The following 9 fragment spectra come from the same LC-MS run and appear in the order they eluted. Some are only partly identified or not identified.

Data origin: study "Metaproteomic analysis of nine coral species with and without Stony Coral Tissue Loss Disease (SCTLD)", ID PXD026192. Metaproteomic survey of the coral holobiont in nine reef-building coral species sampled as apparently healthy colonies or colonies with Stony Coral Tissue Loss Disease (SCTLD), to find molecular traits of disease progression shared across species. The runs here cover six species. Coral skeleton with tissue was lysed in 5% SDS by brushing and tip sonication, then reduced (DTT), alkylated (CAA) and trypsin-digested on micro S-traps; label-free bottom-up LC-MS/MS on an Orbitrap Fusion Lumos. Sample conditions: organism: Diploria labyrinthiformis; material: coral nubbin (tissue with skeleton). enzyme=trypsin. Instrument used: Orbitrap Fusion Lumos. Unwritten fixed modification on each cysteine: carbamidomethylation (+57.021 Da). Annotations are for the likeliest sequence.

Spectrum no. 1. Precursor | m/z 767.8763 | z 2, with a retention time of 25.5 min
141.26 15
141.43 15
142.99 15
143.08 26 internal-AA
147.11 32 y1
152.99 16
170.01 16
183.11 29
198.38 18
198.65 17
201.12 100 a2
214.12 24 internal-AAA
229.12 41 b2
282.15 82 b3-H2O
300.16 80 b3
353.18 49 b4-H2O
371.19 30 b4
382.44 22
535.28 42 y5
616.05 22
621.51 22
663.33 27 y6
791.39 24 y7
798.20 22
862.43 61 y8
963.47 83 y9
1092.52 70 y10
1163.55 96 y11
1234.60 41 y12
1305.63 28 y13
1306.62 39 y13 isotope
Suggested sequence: EVAAAETAQQTASEK as its M+1 isotope (0.99)
PTMs: none
Monoisotopic mass: 1532.7318 Da
Explained intensity: 81%
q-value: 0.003

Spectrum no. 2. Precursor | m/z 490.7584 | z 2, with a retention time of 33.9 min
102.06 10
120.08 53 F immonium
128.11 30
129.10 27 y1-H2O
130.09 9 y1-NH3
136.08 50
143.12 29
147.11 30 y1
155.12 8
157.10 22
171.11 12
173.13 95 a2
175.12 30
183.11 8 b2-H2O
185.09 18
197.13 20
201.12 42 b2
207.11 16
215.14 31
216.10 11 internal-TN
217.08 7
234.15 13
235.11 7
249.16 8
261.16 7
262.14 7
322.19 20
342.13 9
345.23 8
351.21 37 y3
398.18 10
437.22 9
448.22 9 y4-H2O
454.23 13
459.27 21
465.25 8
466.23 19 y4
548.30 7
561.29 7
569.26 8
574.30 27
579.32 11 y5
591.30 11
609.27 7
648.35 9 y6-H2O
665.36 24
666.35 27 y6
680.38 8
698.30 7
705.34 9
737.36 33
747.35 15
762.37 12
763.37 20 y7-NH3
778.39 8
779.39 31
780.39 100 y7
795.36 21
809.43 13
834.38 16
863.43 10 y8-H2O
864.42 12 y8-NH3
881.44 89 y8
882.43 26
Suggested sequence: VTNSLN(deam)GFK (0.98)
PTMs: deamidation on N6
Monoisotopic mass: 979.4975 Da
Mass error: +4.9 ppm
Explained intensity: 46%
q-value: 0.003

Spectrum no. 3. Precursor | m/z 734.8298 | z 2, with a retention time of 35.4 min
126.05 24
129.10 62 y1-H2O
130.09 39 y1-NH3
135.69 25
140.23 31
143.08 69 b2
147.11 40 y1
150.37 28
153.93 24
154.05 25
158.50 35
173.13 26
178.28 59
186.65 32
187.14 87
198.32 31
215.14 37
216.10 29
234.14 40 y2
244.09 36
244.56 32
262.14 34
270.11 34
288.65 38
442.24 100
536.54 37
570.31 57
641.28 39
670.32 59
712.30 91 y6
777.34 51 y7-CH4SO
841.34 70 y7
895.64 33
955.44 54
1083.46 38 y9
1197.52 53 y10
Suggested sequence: AAQNELEAM(ox)MESK as its M+1 isotope (0.50); alternatively AAQNELEAMM(ox)ESK as its M+1 isotope (0.45)
These differ only in where the modification sits.

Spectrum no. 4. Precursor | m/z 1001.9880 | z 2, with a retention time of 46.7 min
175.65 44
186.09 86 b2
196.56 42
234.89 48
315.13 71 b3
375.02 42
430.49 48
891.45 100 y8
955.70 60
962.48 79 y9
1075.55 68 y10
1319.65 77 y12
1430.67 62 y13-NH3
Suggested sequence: NAEQLQDELAAQDESITK (0.90)
PTMs: none
Monoisotopic mass: 2001.9491 Da
Mass error: +6.2 ppm
Explained intensity: 66%
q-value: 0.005

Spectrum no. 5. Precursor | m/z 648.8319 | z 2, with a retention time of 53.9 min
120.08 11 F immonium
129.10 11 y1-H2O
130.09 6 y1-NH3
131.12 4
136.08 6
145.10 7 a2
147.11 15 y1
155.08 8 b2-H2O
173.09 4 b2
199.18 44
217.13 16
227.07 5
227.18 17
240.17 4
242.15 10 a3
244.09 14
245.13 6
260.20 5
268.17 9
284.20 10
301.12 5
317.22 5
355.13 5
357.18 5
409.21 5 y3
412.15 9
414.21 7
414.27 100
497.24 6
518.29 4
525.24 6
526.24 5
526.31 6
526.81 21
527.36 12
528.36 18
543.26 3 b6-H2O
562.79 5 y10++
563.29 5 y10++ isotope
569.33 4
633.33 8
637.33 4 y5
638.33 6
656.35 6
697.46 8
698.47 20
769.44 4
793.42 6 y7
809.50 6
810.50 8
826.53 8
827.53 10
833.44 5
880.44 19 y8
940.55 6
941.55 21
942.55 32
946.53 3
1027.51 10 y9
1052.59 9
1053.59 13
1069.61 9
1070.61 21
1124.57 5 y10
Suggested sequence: TAPFSGVEVFN(deam)K (0.98)
PTMs: deamidation on N11
Monoisotopic mass: 1295.6398 Da
Mass error: +7.3 ppm
Explained intensity: 19%
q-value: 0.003

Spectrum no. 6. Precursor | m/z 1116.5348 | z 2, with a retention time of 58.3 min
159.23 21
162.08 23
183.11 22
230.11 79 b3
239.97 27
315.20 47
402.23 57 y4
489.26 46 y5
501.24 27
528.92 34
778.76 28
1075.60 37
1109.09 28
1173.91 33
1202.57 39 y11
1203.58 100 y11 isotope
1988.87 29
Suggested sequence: TAGLLGTNN(deam)GEPSDDWLSPTGK as its M+1 isotope (0.45); alternatively TAGLLGTN(deam)NGEPSDDWLSPTGK as its M+1 isotope (0.10)

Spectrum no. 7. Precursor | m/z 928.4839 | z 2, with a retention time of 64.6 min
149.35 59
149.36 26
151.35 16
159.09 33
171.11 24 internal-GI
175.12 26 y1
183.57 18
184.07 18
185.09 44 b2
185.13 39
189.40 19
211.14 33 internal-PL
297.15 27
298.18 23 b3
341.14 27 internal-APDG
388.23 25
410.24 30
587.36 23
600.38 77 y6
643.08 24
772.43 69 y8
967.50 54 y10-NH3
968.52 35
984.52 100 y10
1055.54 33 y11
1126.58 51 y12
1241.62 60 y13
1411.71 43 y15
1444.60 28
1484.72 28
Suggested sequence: SPLFGIN(deam)AAPDGDGVGVLR (0.90)
PTMs: deamidation on N7
Monoisotopic mass: 1854.9476 Da
Mass error: +3.1 ppm
Explained intensity: 60%

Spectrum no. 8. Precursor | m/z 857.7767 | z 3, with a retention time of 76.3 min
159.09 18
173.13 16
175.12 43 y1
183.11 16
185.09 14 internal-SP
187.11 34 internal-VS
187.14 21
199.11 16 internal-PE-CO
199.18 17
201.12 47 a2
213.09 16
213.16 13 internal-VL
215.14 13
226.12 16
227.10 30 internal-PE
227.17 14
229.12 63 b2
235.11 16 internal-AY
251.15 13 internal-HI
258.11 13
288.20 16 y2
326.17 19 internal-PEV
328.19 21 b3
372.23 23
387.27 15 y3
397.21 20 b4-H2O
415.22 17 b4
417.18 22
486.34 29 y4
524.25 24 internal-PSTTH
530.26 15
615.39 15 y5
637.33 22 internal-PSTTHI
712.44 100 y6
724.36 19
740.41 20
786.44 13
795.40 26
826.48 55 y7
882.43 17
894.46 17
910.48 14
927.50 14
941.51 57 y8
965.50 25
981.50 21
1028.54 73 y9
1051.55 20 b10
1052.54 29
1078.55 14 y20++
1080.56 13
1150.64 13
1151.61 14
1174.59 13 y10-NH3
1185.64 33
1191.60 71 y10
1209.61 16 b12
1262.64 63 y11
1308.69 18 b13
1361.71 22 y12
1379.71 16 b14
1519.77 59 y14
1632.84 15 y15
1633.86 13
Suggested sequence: LDVSPSTTHISAVAYSN(deam)NPEVVLR as its M+1 isotope (0.90)
PTMs: deamidation on N17
Monoisotopic mass: 2569.3024 Da
Explained intensity: 68%

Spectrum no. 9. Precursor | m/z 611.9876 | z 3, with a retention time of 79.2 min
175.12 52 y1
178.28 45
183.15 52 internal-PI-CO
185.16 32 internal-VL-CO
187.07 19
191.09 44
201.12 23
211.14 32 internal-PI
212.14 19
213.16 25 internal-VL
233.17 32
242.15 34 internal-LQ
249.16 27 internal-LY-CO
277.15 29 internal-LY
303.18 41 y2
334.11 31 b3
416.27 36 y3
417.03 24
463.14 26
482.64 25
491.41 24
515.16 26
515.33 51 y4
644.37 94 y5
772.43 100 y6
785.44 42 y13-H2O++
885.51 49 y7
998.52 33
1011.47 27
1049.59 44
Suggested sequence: DMSEPILYLQQ(deam)VLQR (0.98)
PTMs: deamidation on Q11
Monoisotopic mass: 1832.9342 Da
Mass error: +3.7 ppm
Explained intensity: 64%
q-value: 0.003